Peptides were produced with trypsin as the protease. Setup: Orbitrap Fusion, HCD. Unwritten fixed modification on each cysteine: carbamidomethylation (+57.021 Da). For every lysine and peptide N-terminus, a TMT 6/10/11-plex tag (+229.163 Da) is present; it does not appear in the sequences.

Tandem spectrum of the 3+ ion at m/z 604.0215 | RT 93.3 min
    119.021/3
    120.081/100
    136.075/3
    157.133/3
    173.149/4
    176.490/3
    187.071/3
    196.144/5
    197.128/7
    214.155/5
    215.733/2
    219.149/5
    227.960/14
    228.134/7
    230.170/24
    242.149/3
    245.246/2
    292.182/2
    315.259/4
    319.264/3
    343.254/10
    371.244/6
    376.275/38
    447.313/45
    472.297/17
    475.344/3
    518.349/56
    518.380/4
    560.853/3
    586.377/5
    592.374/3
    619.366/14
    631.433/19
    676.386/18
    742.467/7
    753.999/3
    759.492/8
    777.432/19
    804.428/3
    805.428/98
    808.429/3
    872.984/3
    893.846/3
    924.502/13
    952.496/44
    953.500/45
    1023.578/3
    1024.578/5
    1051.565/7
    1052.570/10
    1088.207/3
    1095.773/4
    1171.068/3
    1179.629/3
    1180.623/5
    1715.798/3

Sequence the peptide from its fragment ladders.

The precursor at m/z 604.0215, charge 3+, has a neutral mass of 1809.043 Da.

With water plus a proton (19.018) as the starting point, the y ladder from the C-terminus reads:
y1 376.275: +357.257 = K(+229.16)
y2 447.313: +71.038 = A
y3 518.349: +71.036 = A
y4 631.433: +113.084 = L/I
y5 759.492: +128.059 = Q
From: last y ion; to: whole peptide (MH+); difference: 1050.56 = a gap (residues unknown)

b series, reading in from the N-terminus, initial value a proton (1.007):
b1 343.254: +342.247 = L/I with the terminal +229.16
b2 472.297: +129.043 = E
b3 619.366: +147.069 = F
b4 676.386: +57.020 = G
b5 805.428: +129.042 = E
b6 952.496: +147.068 = F
b7 1051.565: +99.069 = V
b8 1179.629: +128.064 = Q

The match is LEFGEFVQLAAK (calculated mass 1809.044 Da). The masses do not tell L from I, so that choice is not read from the ladders.

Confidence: confident, 99%
Annotation:
imm F: 120.081
internal GE: 187.071
internal QL-CO: 214.155
internal VQ: 228.134
intact tag: 230.170
internal QL: 242.149
a1: 315.259
b1: 343.254
y1: 376.275
y2: 447.313
b2: 472.297
y3: 518.349
b3: 619.366
y4: 631.433
b4: 676.386
y5-NH3: 742.467
y5: 759.492
a5: 777.432
b5: 805.428
a6: 924.502
b6: 952.496
b6 13C: 953.500
b7: 1051.565
b8: 1179.629